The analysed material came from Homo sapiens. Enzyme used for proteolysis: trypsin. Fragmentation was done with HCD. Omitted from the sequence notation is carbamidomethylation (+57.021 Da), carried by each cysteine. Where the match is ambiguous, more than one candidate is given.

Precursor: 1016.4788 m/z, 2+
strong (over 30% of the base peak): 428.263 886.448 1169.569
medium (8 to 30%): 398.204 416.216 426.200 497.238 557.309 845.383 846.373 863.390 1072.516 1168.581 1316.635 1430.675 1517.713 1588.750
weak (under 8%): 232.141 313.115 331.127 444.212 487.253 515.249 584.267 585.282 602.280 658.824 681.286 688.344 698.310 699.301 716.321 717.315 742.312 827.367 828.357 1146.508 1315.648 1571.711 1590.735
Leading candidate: EGSGIASNFPGQ(deam)PTMEPVGR
Conf.: 0.99
PTMs: deamidation on Q12
Calculated mass: 2030.9368 Da
Precursor mass error: +3.1 ppm
Explained intensity: 86%
Backbone bonds with an ion: 12 of 19
Species: Homo sapiens
Order taken from the database: E1-G4, G11-Q12, P13-T14, P17-V18, G19-R20
Assigned peaks: y11+ at 1169.569, y8+ at 886.448, y4+ at 428.263, y14+ at 1517.713, y15+ at 1588.750, y12+ at 1316.635, b6-H2O+ at 497.238, y13+ at 1430.675, b9-NH3+ at 846.373, b9-H2O+ at 845.383, b5-H2O+ at 426.200, a5+ at 416.216, y5+ at 557.309, b9+ at 863.390, y10+ at 1072.516, b4-H2O+ at 313.115, y2+ at 232.141, b5+ at 444.212, b8-NH3+ at 699.301, b12+ at 1146.508, b4+ at 331.127, a6+ at 487.253, b6+ at 515.249, b7-H2O+ at 584.267, y6+ at 688.344, b8+ at 716.321, y11++ at 585.282, b8-H2O+ at 698.310, b7+ at 602.280, y15-NH3+ at 1571.711, y12++ at 658.824